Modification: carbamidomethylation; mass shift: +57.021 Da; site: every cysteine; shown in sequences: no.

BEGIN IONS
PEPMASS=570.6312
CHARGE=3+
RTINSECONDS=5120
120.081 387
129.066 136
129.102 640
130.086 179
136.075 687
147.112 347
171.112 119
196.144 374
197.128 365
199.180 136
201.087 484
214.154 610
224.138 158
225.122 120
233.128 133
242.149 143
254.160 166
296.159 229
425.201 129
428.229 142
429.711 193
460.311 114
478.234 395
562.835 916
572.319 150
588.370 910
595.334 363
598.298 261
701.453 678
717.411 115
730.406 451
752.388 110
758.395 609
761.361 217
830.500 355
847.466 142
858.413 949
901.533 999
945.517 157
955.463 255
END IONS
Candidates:
1. LGFSM[Oxidation]NVDLEDVKVK - fairly confident, 90%
PTMs: oxidation on M5
Molecular formula: C75H124N18O25S
Calculated monoisotopic mass: 1708.8706 Da
Error: +0.7 ppm
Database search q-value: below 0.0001
Protein: Homoserine dehydrogenase (BATR1942_13955, A0ABM5M0Z4)
Residues: 212-226
Species: Bacillus atrophaeus
Observed mass: 1708.872 Da
Order taken from the database: L1-G2, F3-V7, D11-V14
Labelled peaks:
imm F 120.081
y1-H2O 129.102
y1-NH3 130.086
y1 147.112
b2 171.112
y5 588.370
y6 717.411
y7 830.500
y8 945.517

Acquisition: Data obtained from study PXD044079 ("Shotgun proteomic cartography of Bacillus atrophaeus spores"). Origin (species): Bacillus atrophaeus ATCC 9372. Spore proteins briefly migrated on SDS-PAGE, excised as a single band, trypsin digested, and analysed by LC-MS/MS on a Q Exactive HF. Sample details: strain: ATCC 9372; material: spores; extract: SDS-PAGE single band, trypsin digest. Enzyme: trypsin. MS/MS acquired on Q Exactive HF.